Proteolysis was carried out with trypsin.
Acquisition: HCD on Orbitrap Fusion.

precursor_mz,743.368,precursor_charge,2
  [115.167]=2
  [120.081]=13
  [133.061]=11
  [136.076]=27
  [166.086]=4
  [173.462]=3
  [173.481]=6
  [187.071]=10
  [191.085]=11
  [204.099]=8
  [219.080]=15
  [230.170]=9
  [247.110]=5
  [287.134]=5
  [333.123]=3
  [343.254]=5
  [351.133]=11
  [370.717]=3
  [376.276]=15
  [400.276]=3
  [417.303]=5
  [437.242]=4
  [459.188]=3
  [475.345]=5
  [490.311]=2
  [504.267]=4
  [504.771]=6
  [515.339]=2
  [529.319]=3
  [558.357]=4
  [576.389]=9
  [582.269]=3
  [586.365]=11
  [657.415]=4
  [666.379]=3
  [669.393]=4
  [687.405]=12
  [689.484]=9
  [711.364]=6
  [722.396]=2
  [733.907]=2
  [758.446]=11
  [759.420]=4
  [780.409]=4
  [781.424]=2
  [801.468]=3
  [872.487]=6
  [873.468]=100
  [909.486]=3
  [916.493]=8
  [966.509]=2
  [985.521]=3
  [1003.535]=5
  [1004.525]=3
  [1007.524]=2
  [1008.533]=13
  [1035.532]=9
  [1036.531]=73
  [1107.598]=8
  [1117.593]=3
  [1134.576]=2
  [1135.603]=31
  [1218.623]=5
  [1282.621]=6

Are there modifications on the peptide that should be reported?
Modified: yes (a TMT 6/10/11-plex tag on the N-terminus and oxidation on M9).

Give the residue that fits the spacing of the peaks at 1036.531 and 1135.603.
For a gap of 99.072, the match is valine (V), with residue mass 99.068.

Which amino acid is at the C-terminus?
The residue is asparagine (N).

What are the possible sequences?
[TMT6plex]-LGWTADYVM[Oxidation]AN (0.99)

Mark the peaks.
873.468 b6
1036.531 b7
1135.603 b8
136.076 imm(Y)
219.080 internal-M[Oxidation]A
1008.533 a7
687.405 b4
351.133 y3
133.061 y1
191.085 internal-M[Oxidation]A-CO
758.446 b5
187.071 y2-NH3
230.170 intact tag
204.099 y2
1107.598 a8
711.364 parent-CH4SO++
1282.621 b9
343.254 b1
247.110 internal-VM[Oxidation]
287.134 y3-CH4SO
558.357 a3
669.393 b4-H2O
400.276 b2
1117.593 b8-H2O
333.123 y3-H2O

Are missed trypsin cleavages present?
Missed sites: 0.

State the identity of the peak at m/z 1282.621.
You are looking at b9 at m/z 1282.621, which corresponds to the first 9 residues (LGWTADYVM), charge 1+.